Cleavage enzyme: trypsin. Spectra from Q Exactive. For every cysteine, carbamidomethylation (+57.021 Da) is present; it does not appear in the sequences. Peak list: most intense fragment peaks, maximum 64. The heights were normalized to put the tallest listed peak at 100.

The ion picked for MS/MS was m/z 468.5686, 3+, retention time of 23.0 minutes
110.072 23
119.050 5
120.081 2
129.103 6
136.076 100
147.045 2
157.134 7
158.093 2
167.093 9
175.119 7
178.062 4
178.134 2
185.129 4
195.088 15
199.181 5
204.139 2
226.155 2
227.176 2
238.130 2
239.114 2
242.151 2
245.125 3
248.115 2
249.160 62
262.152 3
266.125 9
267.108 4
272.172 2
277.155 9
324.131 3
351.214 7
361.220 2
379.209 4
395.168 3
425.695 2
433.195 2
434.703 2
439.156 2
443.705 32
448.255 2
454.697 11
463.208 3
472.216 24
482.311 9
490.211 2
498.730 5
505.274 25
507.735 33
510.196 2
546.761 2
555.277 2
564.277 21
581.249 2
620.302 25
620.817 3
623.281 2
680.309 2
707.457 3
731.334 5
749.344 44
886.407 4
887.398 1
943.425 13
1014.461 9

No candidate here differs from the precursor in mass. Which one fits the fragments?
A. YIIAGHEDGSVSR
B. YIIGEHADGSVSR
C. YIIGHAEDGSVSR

Choose A, YIIAGHEDGSVSR. Per candidate, the matched b and y ions number 16 for A, 11 for B and 12 for C.

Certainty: 0.99
Peak annotations:
ion	m/z
y1+ +R	175.119
y2+ +S	262.152
y3+ +V	361.220
y4+ +S	448.255
y5+ +G	505.274
y6+ +D	620.302
y7+ +E	749.344
y8+ +H	886.407
y8++	443.705
y9+ +G	943.425
y9++	472.216
y10+ +A	1014.461
y10++	507.735
y11++ +I	564.277
y12++ +I	620.817
b2+ +YI	277.155
y1-NH3+	158.093
y2-NH3+	245.125
y7-H2O+	731.334
y8-H2O++	434.703
y9-H2O++	463.208
y10-H2O++	498.730
y11-H2O++	555.277
a2+	249.160
internal IA-CO	157.134
internal GH-CO	167.093
internal IA	185.129
internal GH	195.088
internal II-CO	199.181
internal II	227.176
internal HE-CO	239.114
internal IAG	242.151
internal AGH	266.125
internal HE	267.108
internal GHE	324.131
internal IAGH	379.209
internal AGHE	395.168
internal GHED	439.156
H immonium	110.072
Y immonium	136.076